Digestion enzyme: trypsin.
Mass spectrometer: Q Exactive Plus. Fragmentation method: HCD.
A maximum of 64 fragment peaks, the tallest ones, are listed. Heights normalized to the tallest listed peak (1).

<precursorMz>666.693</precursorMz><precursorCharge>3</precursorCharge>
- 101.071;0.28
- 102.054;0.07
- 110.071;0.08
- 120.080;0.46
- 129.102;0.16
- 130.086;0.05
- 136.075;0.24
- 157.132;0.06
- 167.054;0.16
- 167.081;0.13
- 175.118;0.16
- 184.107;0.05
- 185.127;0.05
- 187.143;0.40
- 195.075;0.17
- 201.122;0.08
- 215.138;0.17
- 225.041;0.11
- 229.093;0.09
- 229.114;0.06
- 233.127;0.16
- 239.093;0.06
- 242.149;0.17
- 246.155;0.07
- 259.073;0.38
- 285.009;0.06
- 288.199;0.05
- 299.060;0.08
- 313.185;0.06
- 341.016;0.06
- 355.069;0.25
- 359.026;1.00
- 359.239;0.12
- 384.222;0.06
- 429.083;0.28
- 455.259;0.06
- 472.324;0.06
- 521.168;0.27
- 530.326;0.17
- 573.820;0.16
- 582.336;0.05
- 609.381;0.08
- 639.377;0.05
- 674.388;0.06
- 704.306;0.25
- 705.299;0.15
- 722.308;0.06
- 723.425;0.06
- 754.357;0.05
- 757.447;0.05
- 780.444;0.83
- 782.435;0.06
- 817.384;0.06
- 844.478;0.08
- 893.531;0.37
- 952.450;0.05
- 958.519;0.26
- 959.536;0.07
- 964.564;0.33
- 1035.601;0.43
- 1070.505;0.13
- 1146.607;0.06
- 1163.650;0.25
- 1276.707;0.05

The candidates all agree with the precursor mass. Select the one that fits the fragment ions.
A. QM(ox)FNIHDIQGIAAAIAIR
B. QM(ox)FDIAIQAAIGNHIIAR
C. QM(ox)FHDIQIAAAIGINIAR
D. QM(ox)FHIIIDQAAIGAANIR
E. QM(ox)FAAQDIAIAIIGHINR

B

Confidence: secure
Assigned peaks: y7 = 780.444 | immonium F = 120.080 | y10 = 1035.601 | b2-NH3 = 259.073 | y8 = 893.531 | y9 = 964.564 | a1 = 101.071 | b4-NH3 = 521.168 | y11 = 1163.650 | b6-H2O = 704.306 | internal-IQ = 242.149 | y1 = 175.118 | y11-NH3^2 = 573.820 | b6-NH3 = 705.299 | y3 = 359.239 | y5 = 609.381 | immonium H = 110.071 | y2 = 246.155 | internal-IA-CO = 157.132 | y13^2 = 674.388 | y6 = 723.425 | y4 = 472.324 | internal-AIQ = 313.185 | b6 = 722.308 | internal-AIQA = 384.222 | b7-H2O = 817.384 | y11^2 = 582.336 | internal-IA = 185.127